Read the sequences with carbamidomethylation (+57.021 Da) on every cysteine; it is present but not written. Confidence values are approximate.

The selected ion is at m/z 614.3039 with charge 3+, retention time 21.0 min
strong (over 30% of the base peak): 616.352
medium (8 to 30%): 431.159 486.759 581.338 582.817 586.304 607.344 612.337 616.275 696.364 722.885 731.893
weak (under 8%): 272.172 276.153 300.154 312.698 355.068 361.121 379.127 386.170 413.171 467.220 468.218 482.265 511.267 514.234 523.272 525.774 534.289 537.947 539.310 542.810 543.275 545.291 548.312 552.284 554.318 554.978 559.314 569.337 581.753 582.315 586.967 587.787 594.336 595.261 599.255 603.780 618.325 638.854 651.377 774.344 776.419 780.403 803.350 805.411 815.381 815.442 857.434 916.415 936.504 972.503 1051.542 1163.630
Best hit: SGSM[Oxidation]ADILNSSARPPHGK - very likely
Chemical formula: C75H125N25O27S
Share of listed intensity explained: 18%
Precursor neutral mass: 1839.890 Da
Ions assigned: 361.12 (b4-H2O), 379.13 (b4), 525.77 (y10++), 582.32 (y11++), 582.82 (y11++ isotope), 638.85 (y12++), 696.36 (y13++), 722.89 (y14-H2O++), 731.89 (y14++), 805.41 (y15++), 936.50 (y9), 1163.63 (y11)

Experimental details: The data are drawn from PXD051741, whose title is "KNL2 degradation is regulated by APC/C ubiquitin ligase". Species: Arabidopsis thaliana. Sample details: extract: IgG bead affinity purification, in-gel tryptic digest. Enzyme: trypsin. The instrument in this experiment was maXis.